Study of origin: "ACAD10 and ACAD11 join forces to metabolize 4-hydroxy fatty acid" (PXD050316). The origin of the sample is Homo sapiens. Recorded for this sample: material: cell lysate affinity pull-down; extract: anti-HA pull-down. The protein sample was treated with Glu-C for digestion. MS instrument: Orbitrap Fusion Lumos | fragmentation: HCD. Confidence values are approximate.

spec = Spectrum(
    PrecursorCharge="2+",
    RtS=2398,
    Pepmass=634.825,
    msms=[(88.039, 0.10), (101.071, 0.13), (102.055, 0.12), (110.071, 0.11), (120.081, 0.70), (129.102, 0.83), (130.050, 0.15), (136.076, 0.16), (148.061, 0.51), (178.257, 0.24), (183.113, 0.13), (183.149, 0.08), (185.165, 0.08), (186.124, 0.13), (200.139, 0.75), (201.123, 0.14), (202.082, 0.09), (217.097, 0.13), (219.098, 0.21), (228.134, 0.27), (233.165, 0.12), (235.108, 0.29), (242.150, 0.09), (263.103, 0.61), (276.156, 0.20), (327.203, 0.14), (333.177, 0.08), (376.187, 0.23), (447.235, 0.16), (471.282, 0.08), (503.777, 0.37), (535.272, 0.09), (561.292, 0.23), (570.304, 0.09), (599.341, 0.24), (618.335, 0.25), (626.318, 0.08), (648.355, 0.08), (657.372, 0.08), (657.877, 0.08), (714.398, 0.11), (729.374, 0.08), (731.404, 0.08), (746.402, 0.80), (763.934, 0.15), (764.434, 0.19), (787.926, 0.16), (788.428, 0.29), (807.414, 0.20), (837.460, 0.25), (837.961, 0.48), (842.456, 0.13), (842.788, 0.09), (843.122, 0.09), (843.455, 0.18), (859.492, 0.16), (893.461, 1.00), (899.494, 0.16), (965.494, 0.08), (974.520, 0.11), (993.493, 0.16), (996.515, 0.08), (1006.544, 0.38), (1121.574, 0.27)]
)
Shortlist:
1. FDIFQRWKE - very strong
Mods: none | Molecular formula: C61H85N15O15 | Explained intensity: 44% | Bond coverage: 6 of 8 | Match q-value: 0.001 | Protein: Band 4.1-like protein 4B (EPB41L4B, Q9H329) | Taxon: Homo sapiens
Annotated peaks: imm. D (88.039), imm. Q (101.071), imm. E (102.055), imm. F (120.081), y1-H2O (130.050), y1 (148.061), a2 (235.108), b2 (263.103), y2 (276.156), b3 (376.187), y6++ (447.235), int(RWK) (471.282), y7++ (503.777), b8++ (561.292), int(QRWK) (599.341), y4 (618.335), y5-NH3 (729.374), b6 (807.414), y6 (893.461), a7 (965.494), b7 (993.493), y7 (1006.544)